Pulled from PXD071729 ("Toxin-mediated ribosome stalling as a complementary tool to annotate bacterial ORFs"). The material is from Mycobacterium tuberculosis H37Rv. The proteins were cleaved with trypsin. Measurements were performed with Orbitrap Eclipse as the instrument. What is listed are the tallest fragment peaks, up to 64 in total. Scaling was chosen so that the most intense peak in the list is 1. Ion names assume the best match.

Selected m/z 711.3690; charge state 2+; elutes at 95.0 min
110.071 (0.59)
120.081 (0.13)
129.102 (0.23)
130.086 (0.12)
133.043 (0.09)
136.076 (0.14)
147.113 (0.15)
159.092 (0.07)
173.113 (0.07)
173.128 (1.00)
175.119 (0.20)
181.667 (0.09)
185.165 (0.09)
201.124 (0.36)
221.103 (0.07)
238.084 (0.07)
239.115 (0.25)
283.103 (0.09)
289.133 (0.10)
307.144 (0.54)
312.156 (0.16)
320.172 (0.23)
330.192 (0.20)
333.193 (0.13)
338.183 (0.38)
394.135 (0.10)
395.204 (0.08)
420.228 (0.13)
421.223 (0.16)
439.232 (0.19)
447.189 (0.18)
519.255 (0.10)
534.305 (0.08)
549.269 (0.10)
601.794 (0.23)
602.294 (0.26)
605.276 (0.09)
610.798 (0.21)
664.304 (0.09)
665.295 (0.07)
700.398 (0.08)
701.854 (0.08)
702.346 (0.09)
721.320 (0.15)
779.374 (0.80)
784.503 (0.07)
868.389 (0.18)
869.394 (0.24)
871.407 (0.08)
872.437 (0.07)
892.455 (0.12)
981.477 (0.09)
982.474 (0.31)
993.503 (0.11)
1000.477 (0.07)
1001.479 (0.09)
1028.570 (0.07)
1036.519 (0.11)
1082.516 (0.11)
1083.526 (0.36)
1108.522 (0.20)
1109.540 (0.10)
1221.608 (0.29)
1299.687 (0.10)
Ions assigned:
  129.102 y1-H2O
  130.086 y1-NH3
  136.076 Imm-Y
  147.113 y1
  159.092 Imm-W
  173.128 a2
  201.124 b2
  333.193 y2
  447.189 PYGE internal
  519.255 y4
  664.304 y5-H2O
  665.295 y5-NH3
  779.374 y6
  892.455 y7
  993.503 y8
  1108.522 y9
  1221.608 y10
Best candidate: TVLDTLPYGEWK
Match confidence: 0.99
Molecular formula: C67H100N14O20 | Explained intensity: 36% | Source protein: ESX-5 secretion-associated protein EspG5 (espG5, O53943) | Protein positions: 284-295
Apparently also in the isolation window: SLHTLFGDELC(+57.02)K (2+), giving y2 307.144, b3 338.183, y3 420.228, b4 439.232, y4 549.269, y6 721.320, y7 868.389, y8 981.477, b9 1000.477, y9 1082.516